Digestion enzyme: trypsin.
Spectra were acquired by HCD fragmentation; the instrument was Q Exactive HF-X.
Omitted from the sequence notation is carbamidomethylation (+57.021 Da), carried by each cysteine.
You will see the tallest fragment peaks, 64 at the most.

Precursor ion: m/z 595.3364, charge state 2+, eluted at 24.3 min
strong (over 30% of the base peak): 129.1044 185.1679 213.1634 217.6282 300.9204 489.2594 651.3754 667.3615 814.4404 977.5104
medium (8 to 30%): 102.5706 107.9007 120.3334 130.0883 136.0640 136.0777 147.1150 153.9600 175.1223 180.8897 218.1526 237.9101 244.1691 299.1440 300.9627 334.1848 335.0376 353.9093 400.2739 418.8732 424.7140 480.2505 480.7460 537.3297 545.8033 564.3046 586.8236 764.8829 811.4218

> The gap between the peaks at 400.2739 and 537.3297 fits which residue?
A difference of 137.0558 is observed; it matches histidine (H), residue mass 137.0589.

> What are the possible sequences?
VIYYNHRPK
How sure: firm, 99%

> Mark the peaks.
mz,ion
147.1150,y1
244.1691,y2
400.2739,y3
537.3297,y4
651.3754,y5
814.4404,y6
977.5104,y7
489.2594,y7²⁺
545.8033,y8²⁺
213.1634,b2
129.1044,y1-H2O
130.0883,y1-NH3
480.7460,y7-NH3²⁺
185.1679,a2
586.8236,parent-NH3²⁺
136.0777,immonium Y

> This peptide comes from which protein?
Hydroxyacid dehydrogenase (CNY62_12065, A0A1D2LVK5, Brochothrix thermosphacta), residues 176 to 184 (other genes whose proteins hold it: 1).

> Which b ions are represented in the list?
b2.

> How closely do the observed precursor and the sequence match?
Theory gives m/z 595.3275; the error is then +15.0 ppm.